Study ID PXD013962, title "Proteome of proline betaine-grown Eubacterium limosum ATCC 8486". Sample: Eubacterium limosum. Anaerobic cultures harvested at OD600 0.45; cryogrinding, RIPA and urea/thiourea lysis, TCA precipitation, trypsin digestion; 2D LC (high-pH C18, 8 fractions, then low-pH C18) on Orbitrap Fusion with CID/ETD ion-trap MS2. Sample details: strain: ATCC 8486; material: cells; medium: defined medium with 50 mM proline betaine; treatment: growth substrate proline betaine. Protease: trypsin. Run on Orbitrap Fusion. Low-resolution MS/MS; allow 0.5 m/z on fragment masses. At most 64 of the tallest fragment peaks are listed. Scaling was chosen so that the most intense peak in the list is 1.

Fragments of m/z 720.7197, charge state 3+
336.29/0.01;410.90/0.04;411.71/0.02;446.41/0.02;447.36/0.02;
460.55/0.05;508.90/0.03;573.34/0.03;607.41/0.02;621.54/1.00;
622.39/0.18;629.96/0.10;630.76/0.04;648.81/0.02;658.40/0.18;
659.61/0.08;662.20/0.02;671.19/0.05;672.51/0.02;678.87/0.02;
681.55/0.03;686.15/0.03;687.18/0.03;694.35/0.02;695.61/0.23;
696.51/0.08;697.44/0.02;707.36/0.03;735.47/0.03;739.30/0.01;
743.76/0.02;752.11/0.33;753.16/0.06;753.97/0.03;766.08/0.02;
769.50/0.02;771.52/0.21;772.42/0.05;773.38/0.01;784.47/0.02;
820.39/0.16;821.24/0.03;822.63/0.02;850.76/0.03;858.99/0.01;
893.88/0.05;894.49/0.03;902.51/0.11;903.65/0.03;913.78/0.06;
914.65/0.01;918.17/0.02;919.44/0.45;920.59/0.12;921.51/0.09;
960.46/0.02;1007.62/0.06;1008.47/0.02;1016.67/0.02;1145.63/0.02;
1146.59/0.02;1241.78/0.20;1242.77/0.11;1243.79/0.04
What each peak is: b7++ (410.90), y11++ (621.54), b11++ (629.96), y6 (658.40), y12++ (671.19), b12++ (695.61), b6 (707.36), b13++ (752.11), y7 (771.52), y7 M+1 (772.42), b7 (820.39), b7 M+1 (821.24), y16++ (894.49), y8 (902.51), y8 M+1 (903.65), b16++ (913.78), b8 (919.44), b8 M+1 (920.59), y11 (1241.78), y11 M+1 (1242.77)
Assignment: KEDGYNIVPEIMIPLIGMK, secure
Molecular formula: C98H162N22O28S2
Precursor mass error: +0.1 ppm
Bonds covered: 8 of 18
Order taken from the database: K1-D3, G4-N6, P9-I11, P14-I16, G17-K19